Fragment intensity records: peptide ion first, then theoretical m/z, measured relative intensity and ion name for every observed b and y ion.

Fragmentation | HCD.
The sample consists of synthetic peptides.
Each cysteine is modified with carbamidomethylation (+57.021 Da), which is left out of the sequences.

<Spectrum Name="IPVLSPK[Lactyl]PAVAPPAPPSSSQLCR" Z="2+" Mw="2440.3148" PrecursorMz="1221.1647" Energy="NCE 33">
<mz>175.119 211.144 310.213 423.297 510.329 607.381 807.497 975.587 1074.656 1145.693</mz>
<rel>9.5 54.5 100.0 21.9 32.4 8.2 16.1 5.9 6.5 8.4</rel>
<ion>"y1" "b2" "b3" "b4" "b5" "b6" "b7" "b9" "b10" "b11"</ion>
</Spectrum>

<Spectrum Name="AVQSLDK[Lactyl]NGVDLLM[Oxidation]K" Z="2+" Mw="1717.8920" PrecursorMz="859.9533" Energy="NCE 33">
<mz>147.113 171.113 294.148 299.171 386.203 407.232 453.242 499.287 520.316 600.299 610.813 614.314 635.343 734.412 774.901 791.433 905.476 928.473 985.495 1084.563 1105.592 1199.590 1220.619 1333.703 1420.735 1548.794</mz>
<rel>22.0 58.3 100.0 54.7 36.8 58.9 1.9 5.6 56.2 1.7 1.7 9.3 64.7 24.0 2.7 60.4 68.5 4.9 4.2 2.3 42.0 4.5 83.4 30.7 54.1 3.2</rel>
<ion>"y1" "b2" "y2" "b3" "b4" "y3" "y8²⁺" "b5" "y4" "b11²⁺" "y10²⁺" "b6" "y5" "y6" "y13²⁺" "y7" "y8" "b8" "b9" "b10" "y9" "b11" "y10" "y11" "y12" "y13"</ion>
</Spectrum>

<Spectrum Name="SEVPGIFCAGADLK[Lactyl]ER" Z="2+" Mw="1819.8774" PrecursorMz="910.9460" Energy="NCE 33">
<mz>175.119 217.082 304.162 316.150 470.225 504.278 583.309 617.362 704.848 730.377 732.389 803.426 860.447 931.484 1351.667 1408.689</mz>
<rel>29.4 100.0 10.1 16.7 4.4 14.6 7.8 58.3 1.5 1.6 18.2 20.0 95.4 96.5 3.6 18.6</rel>
<ion>"y1" "b2" "y2" "b3" "b5" "y3" "b6" "y4" "y12²⁺" "b7" "y5" "y6" "y7" "y8" "y11" "y12"</ion>
</Spectrum>

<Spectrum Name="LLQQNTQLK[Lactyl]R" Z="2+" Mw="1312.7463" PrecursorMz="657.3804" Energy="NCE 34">
<mz>175.119 227.175 355.234 375.235 483.293 488.319 544.296 616.378 717.425 826.442 831.468 959.527 1087.585 1200.670</mz>
<rel>50.5 21.7 12.8 28.8 3.5 37.8 2.4 33.7 38.1 2.5 77.4 100.0 73.4 6.4</rel>
<ion>"y1" "b2" "b3" "y2" "b4" "y3" "y8²⁺" "y4" "y5" "b7" "y6" "y7" "y8" "y9"</ion>
</Spectrum>

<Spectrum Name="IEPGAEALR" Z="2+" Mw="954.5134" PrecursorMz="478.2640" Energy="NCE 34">
<mz>175.119 243.134 288.203 357.201 359.240 488.283 559.320 616.341 713.394 842.437</mz>
<rel>27.2 15.6 3.5 69.7 12.0 10.1 16.4 73.7 100.0 2.0</rel>
<ion>"y1" "b2" "y2" "y7²⁺" "y3" "y4" "y5" "y6" "y7" "y8"</ion>
</Spectrum>

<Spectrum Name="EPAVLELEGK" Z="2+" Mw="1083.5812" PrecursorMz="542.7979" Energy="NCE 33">
<mz>147.113 204.134 227.103 298.140 333.177 344.697 397.208 446.261 478.277 510.292 575.304 688.388 787.456 858.493</mz>
<rel>8.7 32.4 8.4 1.7 20.4 1.5 1.4 36.0 5.3 1.0 41.6 100.0 18.1 25.6</rel>
<ion>"y1" "y2" "b2" "b3" "y3" "y6²⁺" "b4" "y4" "y9²⁺" "b5" "y5" "y6" "y7" "y8"</ion>
</Spectrum>

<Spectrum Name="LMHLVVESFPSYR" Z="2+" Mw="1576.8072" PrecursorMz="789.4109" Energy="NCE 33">
<mz>175.119 338.182 382.191 495.275 522.267 594.343 667.349 669.336 756.367 885.410 984.479 1083.547 1196.631 1333.690</mz>
<rel>30.9 4.1 85.6 21.5 14.1 14.0 9.7 4.6 22.1 27.1 54.6 100.0 50.0 7.0</rel>
<ion>"y1" "y2" "b3" "b4" "y4" "b5" "y11²⁺" "y5" "y6" "y7" "y8" "y9" "y10" "y11"</ion>
</Spectrum>

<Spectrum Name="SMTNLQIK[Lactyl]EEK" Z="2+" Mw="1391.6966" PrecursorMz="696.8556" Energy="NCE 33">
<mz>147.113 219.080 276.155 320.127 434.170 547.254 559.282 605.314 653.340 718.398 846.457 959.541 1174.631</mz>
<rel>100.0 68.8 16.3 17.4 11.1 18.5 25.8 98.9 58.2 73.0 85.2 68.2 76.1</rel>
<ion>"y1" "b2" "y2" "b3" "b4" "b5" "b9²⁺" "y4" "y10²⁺" "y5" "y6" "y7" "y9"</ion>
</Spectrum>

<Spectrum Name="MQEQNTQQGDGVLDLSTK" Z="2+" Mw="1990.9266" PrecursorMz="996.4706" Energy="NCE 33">
<mz>147.113 248.160 260.106 335.193 448.277 1004.526</mz>
<rel>100.0 49.3 35.8 28.1 31.2 28.4</rel>
<ion>"y1" "y2" "b2" "y3" "y4" "y10"</ion>
</Spectrum>